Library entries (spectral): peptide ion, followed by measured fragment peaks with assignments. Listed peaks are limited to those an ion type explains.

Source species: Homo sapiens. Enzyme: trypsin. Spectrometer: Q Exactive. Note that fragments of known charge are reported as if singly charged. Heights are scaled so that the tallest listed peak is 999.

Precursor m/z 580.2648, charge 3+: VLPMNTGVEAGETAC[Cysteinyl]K
(147.112,141) = y1+,
(185.164,767) = a2+,
(213.159,446) = b2+,
(343.143,97) = int(PMN),
(369.126,155) = y2+,
(501.216,117) = int(PMNTG),
(541.213,314) = y4+,
(727.280,667) = y6+,
(755.311,135) = y14-NH3++,
(798.315,358) = y7+,
(927.353,414) = y8+,
(1083.459,118) = y10+,
(1526.639,999) = y14+
Confidence: good

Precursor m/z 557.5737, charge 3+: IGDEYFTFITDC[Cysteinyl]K
(147.112,70) = y1+,
(171.112,88) = b2+,
(173.054,98) = int(GD),
(197.127,87) = int(IT-H2O),
(215.137,90) = int(IT),
(217.081,119) = int(TD),
(221.128,169) = int(FT-CO),
(233.164,180) = int(FI-CO),
(245.075,76) = int(DE),
(249.122,105) = int(FT),
(261.157,75) = int(FI),
(293.109,71) = int(EY),
(302.096,130) = int(GDE),
(369.124,621) = y2+,
(465.160,84) = int(GDEY),
(484.150,180) = y3+,
(578.245,133) = b5+,
(585.197,999) = y4+,
(698.281,699) = y5+,
(808.348,191) = b7-H2O+,
(845.351,397) = y6+,
(946.398,196) = y7+
Confidence: good

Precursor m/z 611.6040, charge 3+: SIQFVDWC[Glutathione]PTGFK
(147.112,67) = y1+,
(159.091,81) = imm W,
(173.128,999) = a2+,
(201.123,162) = b2+,
(219.149,91) = int(FV-CO),
(247.145,24) = int(FV),
(248.138,115) = int(QF-CO),
(276.134,28) = int(QF),
(329.180,91) = b3+,
(351.204,73) = y3+,
(375.199,28) = int(QFV),
(531.292,25) = y5-H2O+,
(549.303,499) = y5+,
(752.815,31) = y10++,
(957.373,83) = y6+,
(1143.460,64) = y7+,
(1258.482,215) = y8+,
(1357.555,32) = y9+,
(1614.662,282) = y11-H2O+
Confidence: good